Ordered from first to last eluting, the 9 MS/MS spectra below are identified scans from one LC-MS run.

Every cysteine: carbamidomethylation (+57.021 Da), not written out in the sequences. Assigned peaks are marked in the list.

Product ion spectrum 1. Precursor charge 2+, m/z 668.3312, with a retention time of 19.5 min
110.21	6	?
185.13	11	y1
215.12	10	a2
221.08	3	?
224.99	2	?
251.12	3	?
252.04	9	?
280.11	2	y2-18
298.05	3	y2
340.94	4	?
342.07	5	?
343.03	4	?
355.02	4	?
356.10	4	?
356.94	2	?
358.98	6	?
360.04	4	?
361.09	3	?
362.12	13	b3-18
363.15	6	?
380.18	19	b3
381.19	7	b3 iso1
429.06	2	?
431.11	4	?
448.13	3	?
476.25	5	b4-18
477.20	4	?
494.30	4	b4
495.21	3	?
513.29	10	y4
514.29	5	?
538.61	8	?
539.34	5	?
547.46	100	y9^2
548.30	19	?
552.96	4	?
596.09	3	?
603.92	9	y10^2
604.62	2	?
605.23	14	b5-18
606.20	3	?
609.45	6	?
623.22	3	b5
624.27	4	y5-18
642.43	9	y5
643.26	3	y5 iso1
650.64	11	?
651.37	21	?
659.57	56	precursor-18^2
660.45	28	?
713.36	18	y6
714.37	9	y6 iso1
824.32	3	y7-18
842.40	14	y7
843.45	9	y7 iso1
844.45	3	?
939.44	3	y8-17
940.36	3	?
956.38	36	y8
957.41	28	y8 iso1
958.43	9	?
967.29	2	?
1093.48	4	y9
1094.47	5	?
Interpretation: EIHNEAESQLR[Label:13C(6)15N(4)]
Assignment confidence: very strong
Theoretical neutral mass: 1334.6454 Da
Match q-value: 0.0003
Observed mass: 1334.648 Da

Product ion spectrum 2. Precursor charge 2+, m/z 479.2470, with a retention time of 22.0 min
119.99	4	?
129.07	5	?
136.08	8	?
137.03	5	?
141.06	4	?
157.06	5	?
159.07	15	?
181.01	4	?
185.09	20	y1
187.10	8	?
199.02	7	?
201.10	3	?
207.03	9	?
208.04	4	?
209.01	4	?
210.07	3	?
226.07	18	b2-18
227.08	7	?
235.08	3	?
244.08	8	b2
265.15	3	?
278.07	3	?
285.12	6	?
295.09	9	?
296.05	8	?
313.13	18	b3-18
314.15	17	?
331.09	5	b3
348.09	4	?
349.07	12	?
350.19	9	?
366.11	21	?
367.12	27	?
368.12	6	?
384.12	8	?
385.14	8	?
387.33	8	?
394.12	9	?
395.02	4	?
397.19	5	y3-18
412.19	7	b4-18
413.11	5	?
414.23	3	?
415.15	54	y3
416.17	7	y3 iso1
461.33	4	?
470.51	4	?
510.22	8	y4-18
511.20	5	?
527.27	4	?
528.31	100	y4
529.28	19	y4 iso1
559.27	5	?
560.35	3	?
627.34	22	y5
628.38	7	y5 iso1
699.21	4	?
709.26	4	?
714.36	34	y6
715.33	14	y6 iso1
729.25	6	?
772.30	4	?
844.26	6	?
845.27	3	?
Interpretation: ENSVLTER[Label:13C(6)15N(4)]
Assignment confidence: very strong
Theoretical neutral mass: 956.4802 Da
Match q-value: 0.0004
Observed mass: 956.479 Da

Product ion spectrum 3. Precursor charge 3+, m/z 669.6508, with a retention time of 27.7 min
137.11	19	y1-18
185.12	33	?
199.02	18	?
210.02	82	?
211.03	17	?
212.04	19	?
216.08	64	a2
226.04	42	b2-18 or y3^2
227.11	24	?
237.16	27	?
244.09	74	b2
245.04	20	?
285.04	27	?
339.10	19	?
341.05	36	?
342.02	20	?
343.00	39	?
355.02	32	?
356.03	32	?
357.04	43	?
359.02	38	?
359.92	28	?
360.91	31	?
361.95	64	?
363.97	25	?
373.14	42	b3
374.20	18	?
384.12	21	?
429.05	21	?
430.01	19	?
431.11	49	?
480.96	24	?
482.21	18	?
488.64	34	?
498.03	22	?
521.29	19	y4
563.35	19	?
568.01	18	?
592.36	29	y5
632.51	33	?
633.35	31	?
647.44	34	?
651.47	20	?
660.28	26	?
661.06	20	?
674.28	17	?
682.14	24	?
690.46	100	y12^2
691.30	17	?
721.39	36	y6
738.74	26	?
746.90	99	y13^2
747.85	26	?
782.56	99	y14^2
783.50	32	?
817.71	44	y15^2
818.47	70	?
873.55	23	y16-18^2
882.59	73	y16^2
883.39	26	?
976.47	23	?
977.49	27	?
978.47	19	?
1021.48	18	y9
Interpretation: NEEAAIDENSNVEAAER[Label:13C(6)15N(4)]K[Label:13C(6)15N(2)]
Assignment confidence: very strong
Theoretical neutral mass: 2005.9308 Da
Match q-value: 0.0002
Observed mass: 2005.931 Da

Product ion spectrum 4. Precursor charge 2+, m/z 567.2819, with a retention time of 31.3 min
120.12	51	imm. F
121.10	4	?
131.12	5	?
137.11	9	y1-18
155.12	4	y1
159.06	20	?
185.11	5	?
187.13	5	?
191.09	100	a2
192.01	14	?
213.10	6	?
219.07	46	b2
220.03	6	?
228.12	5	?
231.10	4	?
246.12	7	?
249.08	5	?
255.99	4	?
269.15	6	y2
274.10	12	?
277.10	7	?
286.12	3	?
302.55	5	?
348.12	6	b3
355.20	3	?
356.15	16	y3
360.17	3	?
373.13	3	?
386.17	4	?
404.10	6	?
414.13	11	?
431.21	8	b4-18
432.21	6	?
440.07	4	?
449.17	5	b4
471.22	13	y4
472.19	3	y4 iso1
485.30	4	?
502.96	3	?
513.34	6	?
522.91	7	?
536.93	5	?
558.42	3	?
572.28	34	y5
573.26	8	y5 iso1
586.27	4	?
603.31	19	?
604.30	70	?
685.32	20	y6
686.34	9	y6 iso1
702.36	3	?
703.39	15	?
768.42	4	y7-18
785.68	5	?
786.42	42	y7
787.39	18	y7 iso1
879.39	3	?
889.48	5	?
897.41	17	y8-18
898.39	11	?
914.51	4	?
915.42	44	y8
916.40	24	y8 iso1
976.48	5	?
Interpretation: AFETLTDSNK[Label:13C(6)15N(2)]
Assignment confidence: very strong
Theoretical neutral mass: 1132.5492 Da
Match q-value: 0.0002
Observed mass: 1132.549 Da

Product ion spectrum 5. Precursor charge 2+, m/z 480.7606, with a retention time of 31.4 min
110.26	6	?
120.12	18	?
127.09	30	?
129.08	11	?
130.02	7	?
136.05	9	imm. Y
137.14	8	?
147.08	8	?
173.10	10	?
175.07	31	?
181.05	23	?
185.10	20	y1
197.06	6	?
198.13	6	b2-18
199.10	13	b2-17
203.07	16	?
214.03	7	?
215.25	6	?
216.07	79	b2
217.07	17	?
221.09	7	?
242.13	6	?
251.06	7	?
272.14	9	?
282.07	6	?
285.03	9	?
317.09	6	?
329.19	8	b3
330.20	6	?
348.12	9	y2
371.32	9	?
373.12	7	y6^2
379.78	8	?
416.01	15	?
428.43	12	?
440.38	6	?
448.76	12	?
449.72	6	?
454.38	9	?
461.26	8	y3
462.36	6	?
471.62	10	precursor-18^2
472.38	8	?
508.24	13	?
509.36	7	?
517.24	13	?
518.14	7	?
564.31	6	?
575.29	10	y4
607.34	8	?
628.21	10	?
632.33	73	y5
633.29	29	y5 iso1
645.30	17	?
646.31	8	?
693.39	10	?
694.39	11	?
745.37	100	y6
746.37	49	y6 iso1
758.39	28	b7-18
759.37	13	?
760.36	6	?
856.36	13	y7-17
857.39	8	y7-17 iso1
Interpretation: SQLGNLYR[Label:13C(6)15N(4)]
Assignment confidence: very strong
Theoretical neutral mass: 959.5064 Da
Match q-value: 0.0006
Observed mass: 959.507 Da

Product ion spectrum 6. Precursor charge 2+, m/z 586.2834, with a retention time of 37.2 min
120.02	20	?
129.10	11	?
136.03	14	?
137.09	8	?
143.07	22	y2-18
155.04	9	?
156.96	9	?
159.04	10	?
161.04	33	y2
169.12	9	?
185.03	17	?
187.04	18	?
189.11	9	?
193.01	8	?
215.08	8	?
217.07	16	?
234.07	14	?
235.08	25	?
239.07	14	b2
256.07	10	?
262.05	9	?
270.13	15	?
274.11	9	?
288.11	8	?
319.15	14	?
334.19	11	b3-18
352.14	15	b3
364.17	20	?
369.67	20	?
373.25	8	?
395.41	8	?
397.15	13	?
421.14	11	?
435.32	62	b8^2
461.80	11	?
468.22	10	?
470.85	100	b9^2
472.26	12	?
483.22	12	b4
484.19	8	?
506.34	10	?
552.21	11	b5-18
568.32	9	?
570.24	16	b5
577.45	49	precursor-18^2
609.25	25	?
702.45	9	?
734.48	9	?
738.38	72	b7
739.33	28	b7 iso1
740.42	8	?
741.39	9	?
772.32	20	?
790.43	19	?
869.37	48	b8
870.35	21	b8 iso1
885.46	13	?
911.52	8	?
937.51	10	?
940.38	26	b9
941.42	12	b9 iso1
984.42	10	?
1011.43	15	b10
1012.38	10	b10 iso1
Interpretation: THLMSPAMAAAA
Assignment confidence: very strong
Theoretical neutral mass: 1170.5525 Da
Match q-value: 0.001
Observed mass: 1170.552 Da

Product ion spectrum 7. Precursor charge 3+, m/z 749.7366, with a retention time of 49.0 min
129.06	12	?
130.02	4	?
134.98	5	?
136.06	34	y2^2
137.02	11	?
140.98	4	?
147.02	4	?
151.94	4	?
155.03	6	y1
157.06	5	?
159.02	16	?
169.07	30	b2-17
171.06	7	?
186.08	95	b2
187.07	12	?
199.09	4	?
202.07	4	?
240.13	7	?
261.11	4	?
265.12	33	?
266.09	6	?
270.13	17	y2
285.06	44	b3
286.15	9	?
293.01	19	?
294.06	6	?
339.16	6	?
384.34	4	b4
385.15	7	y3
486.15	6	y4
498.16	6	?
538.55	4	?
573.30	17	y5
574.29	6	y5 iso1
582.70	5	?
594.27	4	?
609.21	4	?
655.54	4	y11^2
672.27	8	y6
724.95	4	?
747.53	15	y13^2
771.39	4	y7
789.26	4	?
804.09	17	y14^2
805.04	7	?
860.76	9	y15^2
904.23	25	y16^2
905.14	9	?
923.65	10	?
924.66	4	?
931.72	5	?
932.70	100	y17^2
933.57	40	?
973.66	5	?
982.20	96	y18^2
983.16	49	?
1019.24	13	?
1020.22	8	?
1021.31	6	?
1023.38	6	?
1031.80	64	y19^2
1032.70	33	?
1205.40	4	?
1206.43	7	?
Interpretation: GQVVGSIIALDR[Label:13C(6)15N(4)]QEVVSTDDK[Label:13C(6)15N(2)]
Assignment confidence: very strong
Theoretical neutral mass: 2246.1873 Da
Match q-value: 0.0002
Observed mass: 2246.188 Da

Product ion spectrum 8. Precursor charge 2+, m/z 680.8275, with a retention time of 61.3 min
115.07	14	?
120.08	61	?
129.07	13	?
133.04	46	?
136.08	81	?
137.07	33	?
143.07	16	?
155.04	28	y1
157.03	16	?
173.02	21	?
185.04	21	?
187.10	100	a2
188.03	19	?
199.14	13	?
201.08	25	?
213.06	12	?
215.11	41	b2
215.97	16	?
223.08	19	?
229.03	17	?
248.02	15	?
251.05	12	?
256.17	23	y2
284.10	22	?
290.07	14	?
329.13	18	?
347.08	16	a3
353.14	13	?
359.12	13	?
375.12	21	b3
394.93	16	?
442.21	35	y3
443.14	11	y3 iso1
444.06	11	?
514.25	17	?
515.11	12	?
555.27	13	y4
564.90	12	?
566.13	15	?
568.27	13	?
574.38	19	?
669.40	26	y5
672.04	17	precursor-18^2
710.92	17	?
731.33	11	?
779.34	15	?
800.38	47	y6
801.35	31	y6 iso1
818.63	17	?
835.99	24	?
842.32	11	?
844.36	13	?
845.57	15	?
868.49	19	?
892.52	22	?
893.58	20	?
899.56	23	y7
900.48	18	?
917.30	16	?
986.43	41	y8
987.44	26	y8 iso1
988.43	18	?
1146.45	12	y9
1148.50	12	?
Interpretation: DVCSVMNIWTK[Label:13C(6)15N(2)]
Assignment confidence: very strong
Theoretical neutral mass: 1359.6406 Da
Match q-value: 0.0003
Observed mass: 1359.640 Da

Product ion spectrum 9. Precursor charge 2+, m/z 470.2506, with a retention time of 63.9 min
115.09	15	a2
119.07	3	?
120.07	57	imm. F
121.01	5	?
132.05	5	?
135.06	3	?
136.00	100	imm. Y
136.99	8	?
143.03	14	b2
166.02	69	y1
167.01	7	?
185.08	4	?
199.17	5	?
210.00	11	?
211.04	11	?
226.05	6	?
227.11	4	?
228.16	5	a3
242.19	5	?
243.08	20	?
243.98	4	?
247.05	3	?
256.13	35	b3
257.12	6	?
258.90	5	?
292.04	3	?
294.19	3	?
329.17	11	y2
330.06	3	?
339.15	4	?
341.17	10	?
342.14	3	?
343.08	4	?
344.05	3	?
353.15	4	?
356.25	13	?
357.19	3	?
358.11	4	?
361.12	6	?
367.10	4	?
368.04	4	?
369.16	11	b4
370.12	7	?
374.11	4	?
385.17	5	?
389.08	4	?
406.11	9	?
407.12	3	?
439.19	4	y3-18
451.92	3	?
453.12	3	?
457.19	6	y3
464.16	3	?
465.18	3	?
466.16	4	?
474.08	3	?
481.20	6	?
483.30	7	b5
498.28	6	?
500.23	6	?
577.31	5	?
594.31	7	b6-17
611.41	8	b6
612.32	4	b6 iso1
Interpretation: AALLNQYF
Assignment confidence: very strong
Theoretical neutral mass: 938.4862 Da
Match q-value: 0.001
Observed mass: 938.487 Da

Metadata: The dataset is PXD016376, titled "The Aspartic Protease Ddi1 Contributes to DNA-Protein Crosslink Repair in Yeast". The sample analysed here came from Saccharomyces cerevisiae. Experimental condition: material: chromatin fraction. The peptides result from digestion with trypsin. Instrument and fragmentation method: Orbitrap Fusion, HCD. Fragment masses are of low resolution, good to about 0.5 m/z.